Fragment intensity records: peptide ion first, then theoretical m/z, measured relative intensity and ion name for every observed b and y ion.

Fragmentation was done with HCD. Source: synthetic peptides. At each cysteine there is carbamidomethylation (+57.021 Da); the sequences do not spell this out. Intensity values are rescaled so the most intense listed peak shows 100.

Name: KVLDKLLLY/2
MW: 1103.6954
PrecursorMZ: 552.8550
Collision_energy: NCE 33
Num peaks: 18
182.081 67 y1+
228.171 25 b2+
295.165 78 y2+
341.255 21 b3+
349.234 9 b6++
405.776 39 b7++
408.249 3 y3+
456.282 38 b4+
462.318 37 b8++
521.333 5 y4+
584.377 49 b5+
649.428 17 y5+
697.461 81 b6+
764.455 22 y6+
810.545 100 b7+
877.539 72 y7+
923.629 28 b8+
976.608 22 y8+

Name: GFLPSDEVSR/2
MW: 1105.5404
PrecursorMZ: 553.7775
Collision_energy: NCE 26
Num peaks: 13
175.119 1 y1+
205.097 29 b2+
262.151 1 y2+
318.181 11 b3+
361.219 1 y3+
395.190 88 y7++
415.234 1 b4+
451.733 22 y8++
490.262 2 y4+
605.289 3 y5+
692.321 8 y6+
789.374 100 y7+
902.458 5 y8+

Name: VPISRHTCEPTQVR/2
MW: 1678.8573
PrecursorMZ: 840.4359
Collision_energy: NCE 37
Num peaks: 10
175.119 76 y1+
197.128 13 b2+
553.346 16 b5+
600.346 100 y5+
685.833 21 y11++
703.846 39 b12++
889.420 14 y7+
990.467 21 y8+
1080.526 62 b9+
1127.526 61 y9+

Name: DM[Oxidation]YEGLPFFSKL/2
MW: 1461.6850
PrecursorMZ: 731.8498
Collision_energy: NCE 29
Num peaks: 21
132.102 1 y1+
260.197 18 y2+
263.070 98 b2+
347.229 29 y3+
426.133 27 b3+
494.297 22 y4+
555.176 10 b4+
600.819 1 y10++
612.197 10 b5+
641.366 5 y5+
674.336 1 y11++
725.281 13 b6+
738.419 100 y6+
822.334 1 b7+
851.503 6 y7+
908.524 37 y8+
969.402 2 b8+
1037.567 20 y9+
1116.471 2 b9+
1200.630 33 y10+
1203.503 1 b10+

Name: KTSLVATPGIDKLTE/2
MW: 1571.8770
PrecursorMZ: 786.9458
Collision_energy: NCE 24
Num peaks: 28
148.060 5 y1+
230.150 14 b2+
249.108 18 y2+
317.182 4 b3+
362.192 10 y3+
430.266 18 b4+
490.287 16 y4+
529.334 40 b5+
600.372 30 b6+
605.314 14 y5+
606.353 13 b12++
662.895 97 b13++
701.419 83 b7+
713.419 83 b14++
722.898 7 y14++
775.420 8 y7+
798.472 2 b8+
872.472 100 y8+
968.578 19 b10+
973.520 32 y9+
1044.557 42 y10+
1083.604 14 b11+
1143.626 16 y11+
1211.699 9 b12+
1256.710 3 y12+
1324.783 6 b13+
1343.742 9 y13+
1444.789 8 y14+

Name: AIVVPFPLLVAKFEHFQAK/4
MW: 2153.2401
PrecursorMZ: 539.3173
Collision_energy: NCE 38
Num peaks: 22
147.113 37 y1+
185.128 100 b2+
284.197 58 b3+
346.208 10 y3+
383.265 12 b4+
493.277 24 y4+
509.961 23 y13+++
553.293 20 y9++
602.827 14 y10++
630.336 20 y5+
659.369 35 y11++
715.911 21 y12++
759.378 13 y6+
764.438 94 y13++
837.972 11 y14++
886.498 13 y15++
906.447 32 y7+
1034.542 27 y8+
1105.579 35 y9+
1204.647 26 y10+
1317.731 9 y11+
1527.868 8 y13+

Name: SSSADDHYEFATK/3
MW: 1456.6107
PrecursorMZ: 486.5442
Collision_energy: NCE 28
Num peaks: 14
147.113 14 y1+
175.071 24 b2+
248.160 8 y2+
319.198 3 y3+
379.690 2 y6++
448.219 9 y7++
466.266 9 y4+
505.733 10 y8++
563.246 20 y9++
595.309 10 y5+
598.765 25 y10++
642.281 100 y11++
685.797 29 y12++
758.372 8 y6+

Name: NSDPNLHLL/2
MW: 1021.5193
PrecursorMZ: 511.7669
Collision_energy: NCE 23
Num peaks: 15
132.102 8 y1+
202.082 63 b2+
245.186 7 y2+
317.109 23 b3+
353.716 22 y6++
382.245 9 y3+
411.229 6 y7++
446.220 4 b8++
454.745 5 y8++
609.372 4 y5+
706.425 100 y6+
778.348 3 b7+
821.452 52 y7+
891.432 5 b8+
908.484 14 y8+

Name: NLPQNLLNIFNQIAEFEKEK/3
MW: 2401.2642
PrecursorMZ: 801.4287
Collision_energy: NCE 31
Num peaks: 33
147.113 10 y1+
228.134 60 b2+
276.155 8 y2+
325.187 7 b3+
340.684 6 y5++
404.250 21 y3+
405.206 3 y6++
440.724 4 y7++
453.246 49 b4+
497.266 7 y8++
533.293 18 y4+
561.295 2 y9++
618.317 12 y10++
680.361 82 y5+
680.373 82 b6+
691.851 11 y11++
748.393 9 y12++
793.457 55 b7+
805.415 15 y13++
809.404 34 y6+
861.957 16 y14++
880.441 100 y7+
907.500 7 b8+
918.499 8 y15++
975.520 30 y16++
993.525 38 y8+
1039.549 7 y17++
1088.076 74 y18++
1121.584 16 y9+
1235.627 29 y10+
1382.695 29 y11+
1495.779 8 y12+
1609.822 8 y13+